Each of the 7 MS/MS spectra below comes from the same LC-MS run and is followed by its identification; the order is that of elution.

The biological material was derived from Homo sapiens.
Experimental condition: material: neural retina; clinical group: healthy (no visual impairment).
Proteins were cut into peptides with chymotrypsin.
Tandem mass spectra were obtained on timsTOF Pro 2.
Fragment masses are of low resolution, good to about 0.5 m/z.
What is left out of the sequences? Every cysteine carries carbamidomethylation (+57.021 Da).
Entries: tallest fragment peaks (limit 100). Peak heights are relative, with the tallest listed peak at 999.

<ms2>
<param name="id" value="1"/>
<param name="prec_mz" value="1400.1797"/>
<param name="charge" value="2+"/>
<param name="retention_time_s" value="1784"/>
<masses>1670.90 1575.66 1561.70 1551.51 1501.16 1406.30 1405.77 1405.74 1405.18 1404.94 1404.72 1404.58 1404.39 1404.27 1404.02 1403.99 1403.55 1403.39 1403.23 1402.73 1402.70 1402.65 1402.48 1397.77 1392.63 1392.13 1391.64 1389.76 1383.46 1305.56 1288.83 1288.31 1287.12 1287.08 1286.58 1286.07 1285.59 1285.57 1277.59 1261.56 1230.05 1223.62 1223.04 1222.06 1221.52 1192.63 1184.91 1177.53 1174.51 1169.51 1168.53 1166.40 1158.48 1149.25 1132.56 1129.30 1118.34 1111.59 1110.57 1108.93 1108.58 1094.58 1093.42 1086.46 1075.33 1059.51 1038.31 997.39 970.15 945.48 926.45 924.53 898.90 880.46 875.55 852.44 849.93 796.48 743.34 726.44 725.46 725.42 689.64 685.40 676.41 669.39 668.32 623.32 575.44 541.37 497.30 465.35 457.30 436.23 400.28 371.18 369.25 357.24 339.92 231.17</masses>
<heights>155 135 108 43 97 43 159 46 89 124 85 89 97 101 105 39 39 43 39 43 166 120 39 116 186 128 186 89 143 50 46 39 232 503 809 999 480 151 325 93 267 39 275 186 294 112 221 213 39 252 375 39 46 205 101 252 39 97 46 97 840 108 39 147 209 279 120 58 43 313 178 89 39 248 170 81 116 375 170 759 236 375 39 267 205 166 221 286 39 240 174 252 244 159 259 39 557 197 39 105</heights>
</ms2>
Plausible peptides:
1. LGKTPSTMENDSSNLDPSQAPSLAQPL as its M+1 isotope (98%)
Source protein: Ubiquitin-associated protein 2-like (UBAP2L, Q14157)
Assigned peaks: [(357.24, "y3"), (400.28, "b4"), (497.30, "b5"), (541.37, "y5"), (668.32, "b7-NH3"), (685.40, "b7"), (725.42, "y7"), (796.48, "y8"), (924.53, "y9"), (945.48, "b9"), (1059.51, "b10"), (1108.58, "y11"), (1174.51, "b11"), (1223.62, "y12"), (1261.56, "b12"), (1286.07, "b25(2+)"), (1575.66, "b15")]

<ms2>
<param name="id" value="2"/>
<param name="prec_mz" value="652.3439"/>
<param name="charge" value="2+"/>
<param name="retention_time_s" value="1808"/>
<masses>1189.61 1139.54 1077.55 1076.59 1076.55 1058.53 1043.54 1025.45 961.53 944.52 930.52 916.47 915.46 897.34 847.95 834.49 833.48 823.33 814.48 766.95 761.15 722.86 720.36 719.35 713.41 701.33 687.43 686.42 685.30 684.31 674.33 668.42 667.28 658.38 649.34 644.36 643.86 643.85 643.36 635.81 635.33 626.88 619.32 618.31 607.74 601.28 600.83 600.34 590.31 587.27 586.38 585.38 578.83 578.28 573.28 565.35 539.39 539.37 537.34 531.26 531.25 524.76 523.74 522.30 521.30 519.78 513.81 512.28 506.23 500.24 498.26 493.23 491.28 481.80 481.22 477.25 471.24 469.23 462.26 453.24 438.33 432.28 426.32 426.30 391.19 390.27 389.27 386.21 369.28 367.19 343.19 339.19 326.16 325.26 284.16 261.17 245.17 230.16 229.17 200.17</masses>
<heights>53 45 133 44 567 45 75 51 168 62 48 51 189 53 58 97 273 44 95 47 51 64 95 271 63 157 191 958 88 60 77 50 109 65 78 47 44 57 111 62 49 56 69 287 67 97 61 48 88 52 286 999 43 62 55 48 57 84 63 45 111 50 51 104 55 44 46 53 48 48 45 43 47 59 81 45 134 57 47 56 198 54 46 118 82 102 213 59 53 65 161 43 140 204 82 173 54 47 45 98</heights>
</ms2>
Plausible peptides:
1. NLDQFTPVKIE (99%)
Source protein: F-actin-capping protein subunit alpha-2 (CAPZA2, P47755)
Assigned peaks: [(200.17, "a2"), (261.17, "y2"), (325.26, "b3-H2O"), (343.19, "b3"), (389.27, "y3"), (453.24, "b4-H2O"), (471.24, "b4"), (481.22, "y8(2+)"), (522.30, "b9(2+)"), (585.38, "y5"), (586.38, "y5 13C"), (590.31, "a5"), (600.34, "b5-H2O"), (601.28, "b5-NH3"), (618.31, "b5"), (619.32, "b5 13C"), (643.36, "precursor-H2O(2+)"), (686.42, "y6"), (687.43, "y6 13C"), (701.33, "b6-H2O"), (719.35, "b6"), (720.36, "b6 13C"), (833.48, "y7"), (834.49, "y7 13C"), (915.46, "b8"), (916.47, "b8 13C"), (944.52, "y8-NH3"), (961.53, "y8"), (1043.54, "b9"), (1058.53, "y9-H2O"), (1076.55, "y9"), (1139.54, "b10-NH3"), (1189.61, "y10")]

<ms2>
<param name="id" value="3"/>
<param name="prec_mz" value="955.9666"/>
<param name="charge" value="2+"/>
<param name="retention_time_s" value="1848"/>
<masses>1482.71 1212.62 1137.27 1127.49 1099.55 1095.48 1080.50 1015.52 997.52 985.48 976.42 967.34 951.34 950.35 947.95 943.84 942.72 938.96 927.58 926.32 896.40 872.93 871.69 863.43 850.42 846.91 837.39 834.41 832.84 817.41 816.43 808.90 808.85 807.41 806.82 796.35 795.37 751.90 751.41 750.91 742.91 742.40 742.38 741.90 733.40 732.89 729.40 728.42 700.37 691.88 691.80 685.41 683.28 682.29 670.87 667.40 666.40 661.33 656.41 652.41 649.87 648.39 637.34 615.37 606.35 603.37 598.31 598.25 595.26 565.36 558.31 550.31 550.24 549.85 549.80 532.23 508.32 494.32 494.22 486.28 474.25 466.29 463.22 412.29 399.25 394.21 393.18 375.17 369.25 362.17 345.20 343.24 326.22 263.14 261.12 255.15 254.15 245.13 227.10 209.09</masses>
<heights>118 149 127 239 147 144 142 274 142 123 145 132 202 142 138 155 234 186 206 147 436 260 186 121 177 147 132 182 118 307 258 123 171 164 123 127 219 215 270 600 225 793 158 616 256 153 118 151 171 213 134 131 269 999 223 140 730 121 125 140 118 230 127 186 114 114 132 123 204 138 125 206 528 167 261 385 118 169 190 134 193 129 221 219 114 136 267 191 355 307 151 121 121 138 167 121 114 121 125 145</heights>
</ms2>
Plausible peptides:
1. IATTPSITTETISTTMEN (90%)
Source protein: Band 4.1-like protein 1 (EPB41L1, Q9H4G0)
Assigned peaks: [(369.25, "b4-H2O"), (375.17, "y3-H2O"), (393.18, "y3"), (466.29, "b5-H2O"), (494.22, "y4"), (595.26, "y5"), (656.41, "a7"), (666.40, "b7-H2O"), (667.40, "b7-H2O 13C"), (682.29, "y6"), (683.28, "y6 13C"), (795.37, "y7"), (796.35, "y7 13C"), (896.40, "y8"), (997.52, "b10-H2O"), (1015.52, "b10")]

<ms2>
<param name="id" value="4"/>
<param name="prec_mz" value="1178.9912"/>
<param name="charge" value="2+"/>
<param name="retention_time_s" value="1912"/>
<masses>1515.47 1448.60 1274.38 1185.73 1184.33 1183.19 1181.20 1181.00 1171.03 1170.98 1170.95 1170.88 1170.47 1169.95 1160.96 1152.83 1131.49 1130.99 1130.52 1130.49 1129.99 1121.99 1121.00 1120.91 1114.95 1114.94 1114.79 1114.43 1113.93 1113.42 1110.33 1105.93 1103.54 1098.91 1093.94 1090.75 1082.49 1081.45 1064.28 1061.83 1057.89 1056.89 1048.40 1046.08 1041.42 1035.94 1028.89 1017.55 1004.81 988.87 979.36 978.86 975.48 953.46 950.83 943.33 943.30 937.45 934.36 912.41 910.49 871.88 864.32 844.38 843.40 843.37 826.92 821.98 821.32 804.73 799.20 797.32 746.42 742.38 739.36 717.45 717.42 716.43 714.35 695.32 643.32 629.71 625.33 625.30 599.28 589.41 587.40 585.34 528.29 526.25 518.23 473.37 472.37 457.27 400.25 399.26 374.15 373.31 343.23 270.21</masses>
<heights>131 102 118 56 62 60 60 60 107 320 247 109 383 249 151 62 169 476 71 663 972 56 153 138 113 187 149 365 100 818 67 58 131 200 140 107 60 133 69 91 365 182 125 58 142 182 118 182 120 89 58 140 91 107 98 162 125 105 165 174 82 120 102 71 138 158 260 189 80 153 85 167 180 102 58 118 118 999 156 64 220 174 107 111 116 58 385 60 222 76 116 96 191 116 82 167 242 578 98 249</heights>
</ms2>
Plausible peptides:
1. VAVEEDAES[Phospho]EDEEEEDVKLL (95%)
Source protein: Nucleophosmin (NPM1, P06748)
Assigned peaks: [(270.21, "b3"), (373.31, "y3"), (399.26, "b4"), (472.37, "y4"), (528.29, "b5"), (587.40, "y5"), (625.30, "b6-H2O"), (643.32, "b6"), (714.35, "b7"), (716.43, "y6"), (717.42, "y6 13C"), (843.37, "b8"), (912.41, "b9-H3PO4"), (1041.42, "b10-H3PO4"), (1093.94, "y18(2+)"), (1103.54, "y9"), (1113.42, "b19(2+)"), (1129.99, "precursor-H3PO4(2+)"), (1170.47, "precursor-H2O(2+)")]

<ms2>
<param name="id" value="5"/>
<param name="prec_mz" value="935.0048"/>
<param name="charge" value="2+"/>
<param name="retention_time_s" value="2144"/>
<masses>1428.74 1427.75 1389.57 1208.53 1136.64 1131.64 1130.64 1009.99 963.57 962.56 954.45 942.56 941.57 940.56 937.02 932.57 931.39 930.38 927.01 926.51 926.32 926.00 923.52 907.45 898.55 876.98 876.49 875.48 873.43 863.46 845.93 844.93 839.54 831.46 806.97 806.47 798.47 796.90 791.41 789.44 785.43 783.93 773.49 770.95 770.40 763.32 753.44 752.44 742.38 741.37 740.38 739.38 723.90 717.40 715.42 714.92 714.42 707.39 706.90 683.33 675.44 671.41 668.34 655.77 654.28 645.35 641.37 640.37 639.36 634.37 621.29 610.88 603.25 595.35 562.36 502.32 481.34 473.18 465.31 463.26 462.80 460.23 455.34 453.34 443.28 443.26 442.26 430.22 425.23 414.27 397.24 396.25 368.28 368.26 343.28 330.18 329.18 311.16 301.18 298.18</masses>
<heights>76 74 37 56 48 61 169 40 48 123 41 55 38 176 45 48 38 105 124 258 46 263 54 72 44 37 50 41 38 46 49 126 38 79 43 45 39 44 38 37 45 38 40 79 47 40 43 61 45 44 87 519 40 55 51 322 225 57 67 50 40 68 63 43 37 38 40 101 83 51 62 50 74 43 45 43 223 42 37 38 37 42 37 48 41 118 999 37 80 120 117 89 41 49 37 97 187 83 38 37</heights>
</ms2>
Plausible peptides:
1. QEALPEAPAPLLPHITAT (99%)
Source protein: Bcl-2-like protein 13 (BCL2L13, Q9BXK5)
Assigned peaks: [(301.18, "a3"), (311.16, "b3-H2O"), (329.18, "b3"), (414.27, "a4"), (425.23, "b4-NH3"), (442.26, "b4"), (443.26, "b4 13C"), (639.36, "y6"), (640.37, "a6"), (668.34, "b6"), (714.42, "y14(2+)"), (739.38, "b7"), (740.38, "b7 13C"), (752.44, "y7"), (907.45, "b9"), (926.00, "precursor-H2O(2+)"), (962.56, "y9"), (963.57, "y9 13C"), (1130.64, "y11"), (1131.64, "y11 13C"), (1427.75, "y14"), (1428.74, "y14 13C")]

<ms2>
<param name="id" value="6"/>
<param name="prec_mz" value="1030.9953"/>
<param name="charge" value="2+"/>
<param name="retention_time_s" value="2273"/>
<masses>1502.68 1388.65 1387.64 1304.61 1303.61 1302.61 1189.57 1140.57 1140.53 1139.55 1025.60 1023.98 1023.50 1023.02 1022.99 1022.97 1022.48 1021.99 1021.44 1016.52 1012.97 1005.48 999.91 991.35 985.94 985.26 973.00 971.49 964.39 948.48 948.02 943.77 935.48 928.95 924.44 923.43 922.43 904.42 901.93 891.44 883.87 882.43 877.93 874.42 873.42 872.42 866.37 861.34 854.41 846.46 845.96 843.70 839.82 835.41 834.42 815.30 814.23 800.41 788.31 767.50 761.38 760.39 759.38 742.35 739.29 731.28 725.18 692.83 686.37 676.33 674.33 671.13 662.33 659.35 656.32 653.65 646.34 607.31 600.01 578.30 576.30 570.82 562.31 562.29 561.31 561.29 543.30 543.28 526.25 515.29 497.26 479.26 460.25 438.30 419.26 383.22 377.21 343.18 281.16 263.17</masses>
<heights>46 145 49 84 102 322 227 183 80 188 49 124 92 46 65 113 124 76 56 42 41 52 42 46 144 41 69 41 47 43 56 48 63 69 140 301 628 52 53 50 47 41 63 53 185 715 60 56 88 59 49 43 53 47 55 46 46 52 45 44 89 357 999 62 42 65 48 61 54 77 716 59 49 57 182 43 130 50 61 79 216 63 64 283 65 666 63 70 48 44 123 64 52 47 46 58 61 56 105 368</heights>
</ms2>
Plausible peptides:
1. PAPTGSYPTPGLYPTPSNPF (90%)
Source protein: MAPK-interacting and spindle-stabilizing protein-like (MAPK1IP1L, Q8NDC0)
Assigned peaks: [(263.17, "y2"), (377.21, "y3"), (543.28, "y5-H2O"), (561.29, "y5"), (646.34, "a7"), (656.32, "b7-H2O"), (662.33, "y6"), (674.33, "b7"), (742.35, "y7-NH3"), (759.38, "y7"), (760.39, "y7 13C"), (854.41, "b9-H2O"), (872.42, "b9"), (873.42, "b9 13C"), (904.42, "y8-H2O"), (922.43, "y8"), (923.43, "y8 13C"), (1022.97, "precursor-NH3(2+)"), (1139.55, "b12"), (1140.53, "b12 13C"), (1189.57, "y11"), (1302.61, "b13"), (1303.61, "b13 13C"), (1387.64, "y13")]

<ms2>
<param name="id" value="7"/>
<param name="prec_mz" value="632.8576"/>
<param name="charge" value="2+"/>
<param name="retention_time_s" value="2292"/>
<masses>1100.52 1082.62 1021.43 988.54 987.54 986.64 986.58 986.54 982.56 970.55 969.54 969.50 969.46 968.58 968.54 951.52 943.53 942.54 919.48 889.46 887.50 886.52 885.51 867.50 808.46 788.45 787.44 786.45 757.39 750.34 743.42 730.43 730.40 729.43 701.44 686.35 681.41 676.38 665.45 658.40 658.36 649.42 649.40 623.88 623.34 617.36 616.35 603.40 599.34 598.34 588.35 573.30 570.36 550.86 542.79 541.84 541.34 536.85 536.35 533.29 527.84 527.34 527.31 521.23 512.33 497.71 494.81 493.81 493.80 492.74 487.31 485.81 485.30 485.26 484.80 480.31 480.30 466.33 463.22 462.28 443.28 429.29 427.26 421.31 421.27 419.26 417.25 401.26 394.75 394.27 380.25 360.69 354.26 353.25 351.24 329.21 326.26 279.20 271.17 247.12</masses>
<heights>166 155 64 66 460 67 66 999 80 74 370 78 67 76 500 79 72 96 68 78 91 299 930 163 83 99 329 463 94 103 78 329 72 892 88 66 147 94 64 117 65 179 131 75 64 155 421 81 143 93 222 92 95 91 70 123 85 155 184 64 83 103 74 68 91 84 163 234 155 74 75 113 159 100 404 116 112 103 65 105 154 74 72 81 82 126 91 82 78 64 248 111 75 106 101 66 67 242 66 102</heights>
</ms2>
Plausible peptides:
1. AKESSIIGVTLF (99%)
Source protein: Quinone oxidoreductase (CRYZ, Q08257)
Assigned peaks: [(279.20, "y2"), (329.21, "b3"), (380.25, "y3"), (485.30, "b5-H2O"), (536.35, "y5"), (588.35, "a6 or y11-H2O(2+)"), (598.34, "b6-H2O"), (599.34, "b6-NH3"), (616.35, "b6"), (617.36, "b6 13C"), (623.88, "precursor-H2O(2+)"), (649.42, "y6"), (729.43, "b7"), (730.40, "b7 13C"), (786.45, "b8"), (867.50, "b9-H2O"), (885.51, "b9"), (886.52, "b9 13C"), (968.54, "b10-H2O"), (986.54, "b10"), (1082.62, "b11-NH3")]